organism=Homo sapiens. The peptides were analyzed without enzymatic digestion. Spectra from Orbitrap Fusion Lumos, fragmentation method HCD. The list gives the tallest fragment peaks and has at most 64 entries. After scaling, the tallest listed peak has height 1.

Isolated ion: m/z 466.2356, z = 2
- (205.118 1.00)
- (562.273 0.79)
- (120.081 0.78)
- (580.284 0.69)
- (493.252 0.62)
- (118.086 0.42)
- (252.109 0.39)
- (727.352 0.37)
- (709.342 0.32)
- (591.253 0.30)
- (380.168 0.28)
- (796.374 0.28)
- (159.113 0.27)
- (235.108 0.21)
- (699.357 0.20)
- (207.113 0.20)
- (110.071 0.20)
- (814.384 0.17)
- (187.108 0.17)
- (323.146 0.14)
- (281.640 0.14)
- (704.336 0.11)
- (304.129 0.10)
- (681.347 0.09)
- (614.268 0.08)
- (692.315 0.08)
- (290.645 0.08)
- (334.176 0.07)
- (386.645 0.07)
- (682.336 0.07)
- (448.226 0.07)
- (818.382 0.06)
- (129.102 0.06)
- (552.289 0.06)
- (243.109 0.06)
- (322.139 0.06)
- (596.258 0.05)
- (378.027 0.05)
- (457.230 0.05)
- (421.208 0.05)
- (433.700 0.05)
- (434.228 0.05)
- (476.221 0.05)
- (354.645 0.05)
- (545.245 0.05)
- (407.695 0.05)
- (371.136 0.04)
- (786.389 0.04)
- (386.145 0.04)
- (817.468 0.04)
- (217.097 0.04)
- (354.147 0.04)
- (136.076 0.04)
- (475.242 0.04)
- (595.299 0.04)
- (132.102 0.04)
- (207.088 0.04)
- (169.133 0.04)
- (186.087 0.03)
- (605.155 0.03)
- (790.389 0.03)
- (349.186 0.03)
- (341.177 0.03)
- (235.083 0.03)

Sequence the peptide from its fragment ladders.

For precursor m/z 466.2356 and charge 2+: neutral mass 930.457 Da.

b ladder (N-terminus first), start = proton (1.007):
b2 252.109: +251.102 = a gap consistent with H + N
b3 323.146: +71.037 = A
b4 380.168: +57.022 = G
b5 493.252: +113.084 = L/I
b6 580.284: +87.032 = S
b7 727.352: +147.068 = F
b8 814.384: +87.032 = S
Subtracting water and the last b ion from MH+: 99.07 = V

These steps get as far as [251.102 Da]AGLSFSV, leaving the gaps open. Leu and Ile weigh the same, so both are written L.

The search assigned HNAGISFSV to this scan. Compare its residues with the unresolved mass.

The gap of 251.102 is HN, calculated 251.102.
Its calculated mass is 930.456 Da, and the precursor gives 930.457.

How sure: 99%
Fragment matches:
Imm-H: 110.071
y1: 118.086
Imm-F: 120.081
int(NA): 186.087
y2-18: 187.108
y2: 205.118
int(SF-28): 207.113
int(SF-18): 217.097
b2-17: 235.083
int(SF): 235.108
int(NAG): 243.109
b2: 252.109
b6-18(2+): 281.640
b6(2+): 290.645
int(SFS-18): 304.129
int(SFS): 322.139
b3: 323.146
y3-18: 334.176
b4: 380.168
b8(2+): 407.695
y4-18: 421.208
precursor-18(2+): 457.230
b5-18: 475.242
b5-17: 476.221
b5: 493.252
a6: 552.289
b6-18: 562.273
b6: 580.284
a7: 699.357
b7-18: 709.342
b7: 727.352
a8: 786.389
b8-18: 796.374
b8: 814.384